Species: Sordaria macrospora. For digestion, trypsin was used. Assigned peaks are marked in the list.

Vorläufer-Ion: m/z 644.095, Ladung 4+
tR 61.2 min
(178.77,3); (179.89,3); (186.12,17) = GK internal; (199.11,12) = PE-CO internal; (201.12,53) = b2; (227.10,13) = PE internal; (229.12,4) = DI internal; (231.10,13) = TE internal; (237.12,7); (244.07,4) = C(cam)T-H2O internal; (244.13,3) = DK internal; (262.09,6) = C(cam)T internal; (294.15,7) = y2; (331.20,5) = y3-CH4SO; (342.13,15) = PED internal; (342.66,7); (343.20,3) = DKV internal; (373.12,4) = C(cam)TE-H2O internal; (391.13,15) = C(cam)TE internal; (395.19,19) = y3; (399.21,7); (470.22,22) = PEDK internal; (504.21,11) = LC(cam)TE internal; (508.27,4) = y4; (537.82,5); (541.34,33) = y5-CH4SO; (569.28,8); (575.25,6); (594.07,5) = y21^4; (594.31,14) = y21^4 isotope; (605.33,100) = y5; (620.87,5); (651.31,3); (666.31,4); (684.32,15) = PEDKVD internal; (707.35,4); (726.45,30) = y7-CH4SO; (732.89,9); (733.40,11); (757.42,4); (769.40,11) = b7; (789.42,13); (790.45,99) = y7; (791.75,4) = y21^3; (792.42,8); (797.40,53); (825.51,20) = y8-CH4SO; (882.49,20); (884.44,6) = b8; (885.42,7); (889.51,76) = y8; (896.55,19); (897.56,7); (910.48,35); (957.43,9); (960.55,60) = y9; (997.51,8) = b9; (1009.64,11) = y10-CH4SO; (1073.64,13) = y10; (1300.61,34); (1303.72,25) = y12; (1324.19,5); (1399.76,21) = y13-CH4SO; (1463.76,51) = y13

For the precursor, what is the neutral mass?
2572.351 Da, where the mass equals 4 times (m/z − 1.00728).

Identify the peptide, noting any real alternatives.
LSPEDKVDILC(cam)TELAVGKPITM(ox)K (prob. 0.99)